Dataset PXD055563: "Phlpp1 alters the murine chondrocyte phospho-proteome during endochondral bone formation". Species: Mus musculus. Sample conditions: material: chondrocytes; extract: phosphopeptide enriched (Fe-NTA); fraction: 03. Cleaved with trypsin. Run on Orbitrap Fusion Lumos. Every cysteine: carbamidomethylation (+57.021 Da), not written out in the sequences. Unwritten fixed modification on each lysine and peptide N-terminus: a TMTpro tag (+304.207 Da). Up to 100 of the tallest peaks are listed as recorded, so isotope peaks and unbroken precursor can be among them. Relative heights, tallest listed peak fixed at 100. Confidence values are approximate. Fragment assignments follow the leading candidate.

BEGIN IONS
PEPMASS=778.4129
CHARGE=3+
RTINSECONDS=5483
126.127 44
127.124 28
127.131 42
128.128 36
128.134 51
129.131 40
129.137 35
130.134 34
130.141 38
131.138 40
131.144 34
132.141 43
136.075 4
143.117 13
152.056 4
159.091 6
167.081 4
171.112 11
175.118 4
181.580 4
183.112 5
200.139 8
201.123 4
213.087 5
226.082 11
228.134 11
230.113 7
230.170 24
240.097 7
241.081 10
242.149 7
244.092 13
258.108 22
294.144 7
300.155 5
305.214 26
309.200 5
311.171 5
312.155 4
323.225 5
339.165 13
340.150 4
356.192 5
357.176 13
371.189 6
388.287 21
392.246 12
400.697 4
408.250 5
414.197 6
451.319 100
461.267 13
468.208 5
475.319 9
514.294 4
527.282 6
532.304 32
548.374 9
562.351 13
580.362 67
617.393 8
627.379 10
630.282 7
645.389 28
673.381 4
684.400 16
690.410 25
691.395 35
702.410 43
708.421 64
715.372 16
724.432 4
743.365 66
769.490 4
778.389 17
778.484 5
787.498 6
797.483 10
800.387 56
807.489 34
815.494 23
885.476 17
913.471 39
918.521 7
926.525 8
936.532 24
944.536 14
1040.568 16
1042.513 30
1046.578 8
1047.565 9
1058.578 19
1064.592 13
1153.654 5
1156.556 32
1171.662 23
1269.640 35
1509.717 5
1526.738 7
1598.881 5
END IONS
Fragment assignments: 126.127: reporter, 127.124: reporter, 127.131: reporter, 128.128: reporter, 128.134: reporter, 129.131: reporter, 129.137: reporter, 130.134: reporter, 130.141: reporter, 131.138: reporter, 131.144: reporter, 132.141: reporter, 143.117: int. IG-CO, 171.112: int. IG, 200.139: int. NI-CO, 226.082: int. EN-H2O, 228.134: int. NI, 230.113: int. QE-CO, 240.097: int. QE-H2O, 242.149: int. IQ, 244.092: int. EN, 258.108: int. QE, 300.155: int. GIE, 305.214: intact tag, 339.165: int. IEN-H2O, 356.192: int. NIQ, 357.176: int. IEN, 371.189: int. IQE, 392.246: b1, 414.197: int. GIEN, 451.319: y1, 461.267: b2-H3PO4, 532.304: b3-H3PO4, 562.351: y2-H2O, 580.362: y2, 630.282: b3, 645.389: b4-H3PO4, 690.410: y3-H2O, 691.395: y3-NH3, 702.410: b5-H3PO4, 708.421: y3, 715.372: a4, 743.365: b4, 800.387: b5, 807.489: y4, 815.494: b6-H3PO4, 885.476: a6, 913.471: b6, 918.521: y5-H2O, 936.532: y5, 944.536: b7-H3PO4, 1042.513: b7, 1046.578: y6-H2O, 1047.565: y6-NH3, 1058.578: b8-H3PO4, 1064.592: y6, 1156.556: b8, 1171.662: b9-H3PO4, 1269.640: b9, 1509.717: b11-NH3, 1526.738: b11
ID: SS(+79.97)AIGIENIQEVQEK (confidence 95%)
Modifications: phosphorylation on S2
Molecular formula: C85[13C]14H168N21[15N]4O36P
Mass error: -0.2 ppm
Matched intensity: 85%
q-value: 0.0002
From protein: Rap1 GTPase-activating protein 1 (Rap1gap, A2ALS5)
Protein positions: 498-512